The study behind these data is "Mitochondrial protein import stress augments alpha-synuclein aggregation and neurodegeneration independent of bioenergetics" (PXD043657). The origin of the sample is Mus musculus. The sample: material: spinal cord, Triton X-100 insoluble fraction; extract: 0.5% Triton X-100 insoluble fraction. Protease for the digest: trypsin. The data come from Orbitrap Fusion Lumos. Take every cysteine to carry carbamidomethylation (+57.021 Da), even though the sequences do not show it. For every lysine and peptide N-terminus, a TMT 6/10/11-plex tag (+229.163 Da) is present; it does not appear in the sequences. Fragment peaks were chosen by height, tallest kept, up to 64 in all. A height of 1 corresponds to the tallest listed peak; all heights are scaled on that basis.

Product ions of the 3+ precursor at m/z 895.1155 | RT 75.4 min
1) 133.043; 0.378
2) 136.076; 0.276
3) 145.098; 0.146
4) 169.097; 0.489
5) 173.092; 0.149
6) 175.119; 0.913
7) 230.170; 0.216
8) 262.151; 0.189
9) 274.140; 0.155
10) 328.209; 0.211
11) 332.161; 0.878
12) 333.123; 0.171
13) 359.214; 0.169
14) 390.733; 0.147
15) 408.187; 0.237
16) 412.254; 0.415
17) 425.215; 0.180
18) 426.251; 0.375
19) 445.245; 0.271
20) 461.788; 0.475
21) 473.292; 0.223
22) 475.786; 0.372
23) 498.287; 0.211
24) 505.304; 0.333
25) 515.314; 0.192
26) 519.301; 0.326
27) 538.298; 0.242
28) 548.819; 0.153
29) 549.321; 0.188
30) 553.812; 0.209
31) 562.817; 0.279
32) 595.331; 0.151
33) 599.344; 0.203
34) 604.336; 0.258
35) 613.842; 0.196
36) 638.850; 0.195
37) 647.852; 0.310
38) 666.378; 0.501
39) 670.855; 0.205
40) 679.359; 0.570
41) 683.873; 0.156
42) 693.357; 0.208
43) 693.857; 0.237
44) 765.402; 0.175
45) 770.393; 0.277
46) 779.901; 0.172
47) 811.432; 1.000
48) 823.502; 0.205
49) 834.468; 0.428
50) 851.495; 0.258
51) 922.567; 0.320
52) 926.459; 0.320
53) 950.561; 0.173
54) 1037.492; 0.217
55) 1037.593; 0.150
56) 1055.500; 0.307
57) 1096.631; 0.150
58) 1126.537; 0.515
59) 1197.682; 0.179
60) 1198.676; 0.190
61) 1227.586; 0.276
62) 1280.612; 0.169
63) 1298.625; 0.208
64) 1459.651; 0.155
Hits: {"ERPAPAVSSTCATAEDSSVLYSR": "firm"}
Modified residues: only the fixed ones; Chemical formula: C109[13C]4H184N31[15N]O41S; Calculated mass: 2682.3122 Da; Error: +4.6 ppm; Cleavages seen: 17 of 22; Protein match: Bifunctional glutamate/proline--tRNA ligase (Eprs1, Q8CGC7); Protein positions: 734-756; Species: Mus musculus; Measured neutral mass: 2682.325 Da
Annotation: 133.043: C(cam) immonium, 136.076: Y immonium, 145.098: int(AT-28), 169.097: int(PA), 173.092: int(AT), 175.119: y1, 230.170: intact tag, 262.151: y2, 274.140: int(VSS), 333.123: int(TCA), 359.214: b1, 390.733: b5^2+, 408.187: y3-17, 425.215: y3, 426.251: b6^2+, 475.786: b7^2+, 498.287: b2-17, 515.314: b2, 519.301: b8^2+, 538.298: y4, 553.812: b9-18^2+, 562.817: b9^2+, 604.336: b10-18^2+, 666.378: b4-17, 693.357: b11^2+, 693.857: b11^2+ iso1, 770.393: b13-18^2+, 811.432: y7, 823.502: a6, 834.468: b6-17, 851.495: b6, 922.567: a7, 926.459: y8, 950.561: b7, 1037.492: y9-18, 1037.593: b8, 1055.500: y9, 1126.537: y10, 1227.586: y11, 1280.612: y12-18, 1298.625: y12